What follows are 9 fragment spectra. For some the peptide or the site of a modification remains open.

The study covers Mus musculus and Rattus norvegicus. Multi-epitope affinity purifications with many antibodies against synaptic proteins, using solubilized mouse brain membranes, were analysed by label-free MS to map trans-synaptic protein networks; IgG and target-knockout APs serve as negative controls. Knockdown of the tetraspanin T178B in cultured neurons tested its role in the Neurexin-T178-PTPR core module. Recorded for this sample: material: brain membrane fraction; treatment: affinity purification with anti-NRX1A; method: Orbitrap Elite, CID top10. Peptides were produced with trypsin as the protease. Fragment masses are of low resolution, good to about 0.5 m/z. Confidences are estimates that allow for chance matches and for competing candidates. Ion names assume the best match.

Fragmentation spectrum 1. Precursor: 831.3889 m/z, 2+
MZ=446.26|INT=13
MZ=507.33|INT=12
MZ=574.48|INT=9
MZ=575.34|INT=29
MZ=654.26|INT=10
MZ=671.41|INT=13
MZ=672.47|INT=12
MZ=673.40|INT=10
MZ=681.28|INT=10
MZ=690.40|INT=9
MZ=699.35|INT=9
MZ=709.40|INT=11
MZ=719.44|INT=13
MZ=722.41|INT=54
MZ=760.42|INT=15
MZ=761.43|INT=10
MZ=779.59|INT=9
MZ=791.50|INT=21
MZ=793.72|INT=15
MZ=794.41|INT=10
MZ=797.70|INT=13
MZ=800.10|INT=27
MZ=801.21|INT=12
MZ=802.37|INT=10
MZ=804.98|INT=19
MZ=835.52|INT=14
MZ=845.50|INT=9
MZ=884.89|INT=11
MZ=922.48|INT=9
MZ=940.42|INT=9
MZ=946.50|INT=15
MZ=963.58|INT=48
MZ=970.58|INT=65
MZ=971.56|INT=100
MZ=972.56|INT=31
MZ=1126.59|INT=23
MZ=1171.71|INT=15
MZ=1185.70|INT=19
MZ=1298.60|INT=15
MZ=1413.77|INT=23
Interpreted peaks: y4 446.26, y5 +E 575.34, y6 +F 722.41, y7 +L 835.52, y8 +Q 963.58, y9 +Y 1126.59, y10 +D(+57.02) 1298.60, y11 +D 1413.77, b5 699.35, b7 +QL 940.42, y8-NH3 946.50, b5-H2O 681.28, b7-H2O 922.48
Top hit: FTDD(+57.02)YQLFEELGK (prob. 0.60) or FTD(+57.02)DYQLFEELGK (prob. 0.10) or something else (prob. 0.30)
The peaks do not settle the modification site.
Measured neutral mass: 1660.763 Da

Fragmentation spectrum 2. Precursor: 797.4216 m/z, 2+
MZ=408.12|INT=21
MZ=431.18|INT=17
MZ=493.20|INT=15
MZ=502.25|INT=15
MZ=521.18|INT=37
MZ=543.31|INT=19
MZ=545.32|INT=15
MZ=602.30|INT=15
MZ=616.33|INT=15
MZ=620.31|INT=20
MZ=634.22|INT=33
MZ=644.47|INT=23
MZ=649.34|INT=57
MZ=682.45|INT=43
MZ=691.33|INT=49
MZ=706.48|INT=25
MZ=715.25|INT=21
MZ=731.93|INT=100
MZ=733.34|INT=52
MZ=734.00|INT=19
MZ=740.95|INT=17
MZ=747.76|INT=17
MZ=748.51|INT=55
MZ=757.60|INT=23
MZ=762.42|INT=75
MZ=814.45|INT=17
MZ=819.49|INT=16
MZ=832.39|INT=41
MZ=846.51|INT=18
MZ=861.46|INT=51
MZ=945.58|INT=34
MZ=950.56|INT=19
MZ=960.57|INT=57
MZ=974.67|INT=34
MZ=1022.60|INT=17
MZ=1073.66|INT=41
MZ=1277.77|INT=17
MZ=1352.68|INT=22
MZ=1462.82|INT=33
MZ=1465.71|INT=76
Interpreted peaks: -
Top hit: unidentified
Measured neutral mass: 1592.829 Da

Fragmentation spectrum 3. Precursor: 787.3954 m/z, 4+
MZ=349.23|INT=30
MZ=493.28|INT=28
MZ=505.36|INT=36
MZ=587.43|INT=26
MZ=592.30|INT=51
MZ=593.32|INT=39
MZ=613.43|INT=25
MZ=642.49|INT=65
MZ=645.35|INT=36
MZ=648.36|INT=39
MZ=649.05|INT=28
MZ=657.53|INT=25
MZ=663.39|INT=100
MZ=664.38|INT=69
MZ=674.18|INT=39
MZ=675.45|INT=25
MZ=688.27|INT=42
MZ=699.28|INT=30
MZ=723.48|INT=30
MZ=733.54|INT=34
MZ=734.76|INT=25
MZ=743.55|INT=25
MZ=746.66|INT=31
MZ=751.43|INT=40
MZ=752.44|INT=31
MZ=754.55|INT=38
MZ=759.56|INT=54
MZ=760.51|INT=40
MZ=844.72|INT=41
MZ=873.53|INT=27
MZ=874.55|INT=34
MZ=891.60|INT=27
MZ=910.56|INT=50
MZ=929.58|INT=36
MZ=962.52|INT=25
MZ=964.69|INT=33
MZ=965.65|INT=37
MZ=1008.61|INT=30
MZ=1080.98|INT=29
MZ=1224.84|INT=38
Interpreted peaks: -
Top hit: not identified
Measured neutral mass: 3145.552 Da

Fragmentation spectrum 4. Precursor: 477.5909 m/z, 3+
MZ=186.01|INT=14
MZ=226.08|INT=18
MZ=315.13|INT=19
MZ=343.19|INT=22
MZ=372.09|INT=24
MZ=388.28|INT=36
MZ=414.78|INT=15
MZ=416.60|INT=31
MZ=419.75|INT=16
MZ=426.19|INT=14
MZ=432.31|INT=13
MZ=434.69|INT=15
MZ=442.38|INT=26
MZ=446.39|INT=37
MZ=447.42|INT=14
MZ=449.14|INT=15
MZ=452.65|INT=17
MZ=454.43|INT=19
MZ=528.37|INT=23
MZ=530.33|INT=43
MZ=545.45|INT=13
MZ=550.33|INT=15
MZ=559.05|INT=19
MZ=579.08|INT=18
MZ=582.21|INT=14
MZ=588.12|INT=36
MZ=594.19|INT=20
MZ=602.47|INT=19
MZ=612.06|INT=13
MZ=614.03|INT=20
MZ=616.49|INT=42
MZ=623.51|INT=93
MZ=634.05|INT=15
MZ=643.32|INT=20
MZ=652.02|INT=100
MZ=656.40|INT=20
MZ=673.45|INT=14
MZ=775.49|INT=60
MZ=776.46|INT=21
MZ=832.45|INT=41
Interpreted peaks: y4 449.14, y5 +T 550.33, y7 +PQ 775.49, y7^2+ 388.28, y8^2+ +K 452.65, y10^2+ +GV 530.33, y11^2+ +D 588.12, y12^2+ +A 623.51, b1 +(+57.02)-K 186.01, b3 +AD 372.09, b5 +GV 528.37, b6 +K 656.40, b12^2+ 643.32, b12-H2O^2+ 634.05, b8-H2O^2+ or y4-NH3 432.31, y7 isotope 776.46
Top hit: (+57.02)-KADGVKPQTNSTK (prob. 0.30) or KAD(+57.02)GVKPQTNSTK (prob. 0.25) or K(+57.02)ADGVKPQTNSTK (prob. 0.10) or something else (prob. 0.35)
The peaks do not settle the modification site.
Measured neutral mass: 1429.751 Da

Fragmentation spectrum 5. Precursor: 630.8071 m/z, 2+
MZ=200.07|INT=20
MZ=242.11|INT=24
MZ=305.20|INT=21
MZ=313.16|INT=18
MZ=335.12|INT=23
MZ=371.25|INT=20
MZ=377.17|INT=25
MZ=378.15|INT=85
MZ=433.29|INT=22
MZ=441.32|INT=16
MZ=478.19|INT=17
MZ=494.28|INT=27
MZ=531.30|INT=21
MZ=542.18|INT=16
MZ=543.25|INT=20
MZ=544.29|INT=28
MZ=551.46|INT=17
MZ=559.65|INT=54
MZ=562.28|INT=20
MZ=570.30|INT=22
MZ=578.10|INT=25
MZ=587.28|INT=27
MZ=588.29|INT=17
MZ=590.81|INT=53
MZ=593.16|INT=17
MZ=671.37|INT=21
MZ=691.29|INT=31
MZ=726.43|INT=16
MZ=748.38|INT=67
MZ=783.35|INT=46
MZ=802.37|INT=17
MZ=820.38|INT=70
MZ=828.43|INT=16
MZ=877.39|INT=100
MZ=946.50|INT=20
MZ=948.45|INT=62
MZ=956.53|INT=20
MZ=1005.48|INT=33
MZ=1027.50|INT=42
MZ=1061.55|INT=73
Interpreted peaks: y3 +ASK 305.20, y4 +Q 433.29, y5 +E 562.28, y6 +E 691.29, y7 +E 820.38, y8 +Q 948.45, y9 +L 1061.55, y9^2+ 531.30, b2 +(+57.02)-AA 200.07, b3 +L 313.16, b4 +Q 441.32, b5 +E 570.30, b7 +EE 828.43, b8 +Q 956.53, b9 +A 1027.50, y5-H2O 544.29, y7-H2O 802.37, a6 671.37
Top hit: (+57.02)-AALQEEEQASK (prob. 0.70) or something else (prob. 0.30)
Measured neutral mass: 1259.600 Da

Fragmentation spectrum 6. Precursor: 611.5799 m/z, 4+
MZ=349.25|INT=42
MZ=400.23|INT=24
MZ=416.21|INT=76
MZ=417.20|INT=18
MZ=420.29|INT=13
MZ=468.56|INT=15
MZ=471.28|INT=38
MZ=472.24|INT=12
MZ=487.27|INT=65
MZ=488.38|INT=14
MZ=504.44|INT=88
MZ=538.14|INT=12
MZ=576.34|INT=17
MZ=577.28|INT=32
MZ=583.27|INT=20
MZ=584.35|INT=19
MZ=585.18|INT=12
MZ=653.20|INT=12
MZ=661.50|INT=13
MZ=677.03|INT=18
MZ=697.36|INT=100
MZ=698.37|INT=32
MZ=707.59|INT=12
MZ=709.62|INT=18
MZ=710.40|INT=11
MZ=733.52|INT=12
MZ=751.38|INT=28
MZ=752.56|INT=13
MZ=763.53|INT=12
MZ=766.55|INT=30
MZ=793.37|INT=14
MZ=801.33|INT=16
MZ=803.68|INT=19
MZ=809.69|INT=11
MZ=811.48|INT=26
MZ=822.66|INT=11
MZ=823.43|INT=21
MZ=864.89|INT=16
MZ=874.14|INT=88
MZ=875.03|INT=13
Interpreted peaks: y4 416.21, y5 +A 487.27, y7 +PL 697.36, y7^2+ 349.25, b8 823.43, b12^2+ 661.50, b14^2+ +PL 766.55, b16^2+ +SQ 874.14, y6-NH3 or b16^3+ 583.27, y4 isotope 417.20, y5 isotope 488.38, y7 isotope 698.37
Top hit: GLSEHN(+0.98)ALLQKEPLSQPLAPGSR (prob. 0.75) or GLSEHNALLQ(+0.98)KEPLSQPLAPGSR (prob. 0.10) or something else (prob. 0.15)
The peaks do not settle the modification site.
From protein: Voltage-dependent N-type calcium channel subunit alpha-1B (Cacna1b, O55017)
Position in protein: 2219-2241
Organism: Mus musculus
Measured neutral mass: 2442.290 Da

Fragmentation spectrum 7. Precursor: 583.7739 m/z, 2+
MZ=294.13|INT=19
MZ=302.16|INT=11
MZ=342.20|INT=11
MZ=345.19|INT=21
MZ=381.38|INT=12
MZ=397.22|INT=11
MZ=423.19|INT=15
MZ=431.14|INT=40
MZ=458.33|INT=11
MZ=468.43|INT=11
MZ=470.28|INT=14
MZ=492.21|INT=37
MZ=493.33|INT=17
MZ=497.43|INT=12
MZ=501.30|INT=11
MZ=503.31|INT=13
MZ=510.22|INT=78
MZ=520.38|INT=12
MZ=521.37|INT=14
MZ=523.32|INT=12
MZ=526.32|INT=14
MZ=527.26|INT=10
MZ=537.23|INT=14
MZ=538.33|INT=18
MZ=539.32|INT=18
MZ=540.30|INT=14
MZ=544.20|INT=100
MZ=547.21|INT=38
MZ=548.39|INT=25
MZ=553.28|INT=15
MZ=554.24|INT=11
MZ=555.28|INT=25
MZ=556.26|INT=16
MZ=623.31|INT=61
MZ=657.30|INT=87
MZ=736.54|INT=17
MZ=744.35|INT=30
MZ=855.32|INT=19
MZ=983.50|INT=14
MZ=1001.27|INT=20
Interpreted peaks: y2 +QF 294.13, y3 +E 423.19, y4 +S 510.22, y5 +L 623.31, b2 +(+27.99)-LC(+57.02) 302.16, b3 +E 431.14, b4 +L 544.20, b5 +L 657.30, b6 +S 744.35, b4-H2O 526.32, b7-H2O 855.32, b8-H2O 983.50
Top hit: (+27.99)-LC(+57.02)ELLSEQF (prob. 0.85) or something else (prob. 0.15)
Share of listed intensity explained: 52%
Measured neutral mass: 1165.533 Da

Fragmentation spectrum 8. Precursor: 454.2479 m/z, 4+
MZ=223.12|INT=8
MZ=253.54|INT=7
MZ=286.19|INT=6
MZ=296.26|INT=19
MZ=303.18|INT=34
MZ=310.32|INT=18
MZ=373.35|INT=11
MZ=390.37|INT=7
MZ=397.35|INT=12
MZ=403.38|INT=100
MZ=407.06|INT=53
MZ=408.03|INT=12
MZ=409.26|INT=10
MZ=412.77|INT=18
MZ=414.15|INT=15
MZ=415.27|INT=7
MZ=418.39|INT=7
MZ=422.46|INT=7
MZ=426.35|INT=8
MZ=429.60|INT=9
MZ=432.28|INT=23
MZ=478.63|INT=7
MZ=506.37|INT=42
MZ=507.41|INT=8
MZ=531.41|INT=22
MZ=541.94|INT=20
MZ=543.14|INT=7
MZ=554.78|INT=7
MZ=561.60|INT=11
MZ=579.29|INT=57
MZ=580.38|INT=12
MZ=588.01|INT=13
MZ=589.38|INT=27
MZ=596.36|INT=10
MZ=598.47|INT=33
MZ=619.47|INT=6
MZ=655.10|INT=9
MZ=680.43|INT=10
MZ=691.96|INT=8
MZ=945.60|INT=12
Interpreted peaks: y2 +QR 303.18, y3 +E 432.28, y4 +F 579.29, y6^2+ +S(-18.01)P 373.35, y7^2+ +L 429.60, y8 +S 945.60, y9^2+ +Y 554.78, y10^2+ +S 598.47, y11^2+ +I 655.10, b4 506.37, b5 +I 619.47, b5^2+ 310.32, b11^3+ 412.77, b12^2+ +F 691.96, y2-NH3 286.19, y3-H2O 414.15, y10-H2O^2+ 589.38, b3-NH3 390.37, b7-H2O^2+ 426.35, b4 isotope 507.41, y4 isotope 580.38
Top hit: IRHVISYSLS(-18.01)PFEQR (prob. 0.65) or IRHVISYSLSPFE(-18.01)QR (prob. 0.20) or something else (prob. 0.15)
The peaks do not settle the modification site.
Measured neutral mass: 1812.962 Da

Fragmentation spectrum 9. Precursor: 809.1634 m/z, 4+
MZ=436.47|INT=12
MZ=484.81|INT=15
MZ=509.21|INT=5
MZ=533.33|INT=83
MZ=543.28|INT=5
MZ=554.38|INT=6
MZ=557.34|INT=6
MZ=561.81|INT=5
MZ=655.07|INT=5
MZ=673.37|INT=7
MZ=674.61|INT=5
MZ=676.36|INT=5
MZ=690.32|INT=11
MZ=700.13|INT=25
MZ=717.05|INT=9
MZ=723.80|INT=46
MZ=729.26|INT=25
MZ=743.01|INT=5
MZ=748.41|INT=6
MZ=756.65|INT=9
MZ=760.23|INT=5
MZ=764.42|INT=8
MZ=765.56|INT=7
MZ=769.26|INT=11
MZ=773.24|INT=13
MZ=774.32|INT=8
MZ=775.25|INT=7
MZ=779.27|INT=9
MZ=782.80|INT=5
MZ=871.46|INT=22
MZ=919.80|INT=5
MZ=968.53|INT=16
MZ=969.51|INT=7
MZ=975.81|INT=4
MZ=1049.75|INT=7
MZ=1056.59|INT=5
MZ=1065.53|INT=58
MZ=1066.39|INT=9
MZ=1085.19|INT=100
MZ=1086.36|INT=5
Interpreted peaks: -
Top hit: no peptide assigned
Measured neutral mass: 3232.624 Da